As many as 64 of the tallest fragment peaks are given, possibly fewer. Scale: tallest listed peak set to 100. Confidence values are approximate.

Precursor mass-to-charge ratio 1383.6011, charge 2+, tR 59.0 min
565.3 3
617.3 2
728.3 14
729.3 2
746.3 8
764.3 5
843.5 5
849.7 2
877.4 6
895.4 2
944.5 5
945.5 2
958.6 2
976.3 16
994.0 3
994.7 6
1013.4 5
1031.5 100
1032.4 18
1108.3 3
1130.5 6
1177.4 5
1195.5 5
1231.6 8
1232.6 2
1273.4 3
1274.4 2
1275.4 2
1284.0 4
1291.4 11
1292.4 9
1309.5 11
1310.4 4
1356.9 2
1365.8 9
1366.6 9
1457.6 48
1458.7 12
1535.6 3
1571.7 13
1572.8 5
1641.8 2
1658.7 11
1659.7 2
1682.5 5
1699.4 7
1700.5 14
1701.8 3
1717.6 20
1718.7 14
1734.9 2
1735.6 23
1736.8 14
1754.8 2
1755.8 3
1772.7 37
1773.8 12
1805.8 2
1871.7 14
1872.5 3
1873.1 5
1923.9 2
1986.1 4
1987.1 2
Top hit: EAGYETIMVNSNPETVSTDYDTSDK [0.99]
PTMs: none
Monoisotopic mass: 2765.1862 Da
Precursor mass error: +0.5 ppm
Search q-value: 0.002
Assignments:
* 565.3 = y5
* 728.3 = y6
* 729.3 = y6 isotope
* 746.3 = b7-18
* 764.3 = b7
* 843.5 = y7
* 877.4 = b8-18
* 895.4 = b8
* 944.5 = y8
* 945.5 = y8 isotope
* 976.3 = b9-18
* 1013.4 = y9-18
* 1031.5 = y9
* 1032.4 = y9 isotope
* 1108.3 = b10
* 1130.5 = y10
* 1177.4 = b11-18
* 1195.5 = b11
* 1231.6 = y11
* 1232.6 = y11 isotope
* 1291.4 = b12-18
* 1292.4 = b12-18 isotope
* 1309.5 = b12
* 1310.4 = b12 isotope
* 1457.6 = y13
* 1458.7 = y13 isotope
* 1535.6 = b14
* 1571.7 = y14
* 1572.8 = y14 isotope
* 1658.7 = y15
* 1659.7 = y15 isotope
* 1717.6 = b16-18
* 1718.7 = b16-18 isotope
* 1735.6 = b16
* 1736.8 = b16 isotope
* 1755.8 = y16-17
* 1772.7 = y16
* 1773.8 = y16 isotope
* 1805.8 = b17-17
* 1871.7 = y17
* 1923.9 = b18

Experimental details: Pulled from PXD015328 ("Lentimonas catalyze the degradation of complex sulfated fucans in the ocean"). Experimental condition: organism: Lentimonas sp; material: cells; extract: soluble proteins, in-gel tryptic digest. The proteins were cleaved with trypsin. Acquired on LTQ Orbitrap with CID. Low-resolution MS/MS; allow 0.5 m/z on fragment masses.